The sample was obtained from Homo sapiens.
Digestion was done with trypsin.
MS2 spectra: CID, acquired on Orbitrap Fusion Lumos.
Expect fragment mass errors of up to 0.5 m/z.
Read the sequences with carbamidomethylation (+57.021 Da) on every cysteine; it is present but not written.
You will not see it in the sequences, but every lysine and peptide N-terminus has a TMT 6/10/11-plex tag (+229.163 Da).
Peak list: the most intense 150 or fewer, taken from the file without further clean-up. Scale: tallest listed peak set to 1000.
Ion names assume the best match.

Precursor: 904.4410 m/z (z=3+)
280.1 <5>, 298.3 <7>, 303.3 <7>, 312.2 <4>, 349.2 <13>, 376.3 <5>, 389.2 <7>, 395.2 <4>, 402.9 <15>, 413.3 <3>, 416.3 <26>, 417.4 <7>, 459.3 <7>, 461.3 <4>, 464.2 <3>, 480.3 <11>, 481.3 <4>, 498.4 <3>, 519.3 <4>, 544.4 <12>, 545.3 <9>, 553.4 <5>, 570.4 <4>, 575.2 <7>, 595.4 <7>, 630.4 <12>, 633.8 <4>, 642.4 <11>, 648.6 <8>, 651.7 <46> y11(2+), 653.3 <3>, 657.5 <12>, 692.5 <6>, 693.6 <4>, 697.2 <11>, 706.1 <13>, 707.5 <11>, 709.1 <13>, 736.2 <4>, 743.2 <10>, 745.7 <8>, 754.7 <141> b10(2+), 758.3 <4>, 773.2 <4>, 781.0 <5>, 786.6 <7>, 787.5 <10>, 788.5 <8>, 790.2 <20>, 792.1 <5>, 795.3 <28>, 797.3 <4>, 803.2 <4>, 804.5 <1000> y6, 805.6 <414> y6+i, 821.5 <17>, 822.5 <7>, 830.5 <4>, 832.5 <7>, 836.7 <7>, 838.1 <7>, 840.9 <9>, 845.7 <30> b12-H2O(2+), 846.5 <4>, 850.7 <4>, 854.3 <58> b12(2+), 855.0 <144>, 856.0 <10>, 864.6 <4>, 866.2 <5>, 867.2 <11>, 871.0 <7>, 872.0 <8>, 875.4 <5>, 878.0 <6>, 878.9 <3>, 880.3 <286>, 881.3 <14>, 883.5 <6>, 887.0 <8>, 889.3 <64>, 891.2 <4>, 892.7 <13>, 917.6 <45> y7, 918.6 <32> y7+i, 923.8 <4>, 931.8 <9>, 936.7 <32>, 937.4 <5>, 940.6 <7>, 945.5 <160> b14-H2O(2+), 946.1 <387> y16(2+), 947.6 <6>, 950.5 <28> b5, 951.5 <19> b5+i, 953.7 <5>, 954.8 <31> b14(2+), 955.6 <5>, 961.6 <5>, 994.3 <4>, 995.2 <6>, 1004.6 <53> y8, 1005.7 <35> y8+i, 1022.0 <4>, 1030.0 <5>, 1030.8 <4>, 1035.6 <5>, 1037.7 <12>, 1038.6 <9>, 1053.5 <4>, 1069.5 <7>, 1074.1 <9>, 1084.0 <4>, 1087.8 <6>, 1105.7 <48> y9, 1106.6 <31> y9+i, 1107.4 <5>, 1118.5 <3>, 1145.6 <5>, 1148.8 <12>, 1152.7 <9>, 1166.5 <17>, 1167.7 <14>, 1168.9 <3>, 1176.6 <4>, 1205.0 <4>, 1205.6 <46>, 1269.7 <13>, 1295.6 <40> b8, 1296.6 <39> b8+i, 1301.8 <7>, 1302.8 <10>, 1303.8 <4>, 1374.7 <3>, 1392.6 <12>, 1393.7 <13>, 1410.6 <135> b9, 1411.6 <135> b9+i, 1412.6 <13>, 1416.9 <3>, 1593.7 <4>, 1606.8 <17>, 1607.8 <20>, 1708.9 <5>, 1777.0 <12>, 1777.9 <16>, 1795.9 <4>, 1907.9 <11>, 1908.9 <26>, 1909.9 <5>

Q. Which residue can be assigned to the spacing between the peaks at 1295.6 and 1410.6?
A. gap=115.0; residue=aspartate (D); residue mass=115.0

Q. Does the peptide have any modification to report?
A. None.

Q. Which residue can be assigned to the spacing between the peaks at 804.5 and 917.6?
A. The observed gap, 113.1, agrees with the residue mass of leucine or isoleucine (L/I), 113.1.

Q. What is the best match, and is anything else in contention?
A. WEFEESEEDPVTSIPYQLQR
Confidence: 99%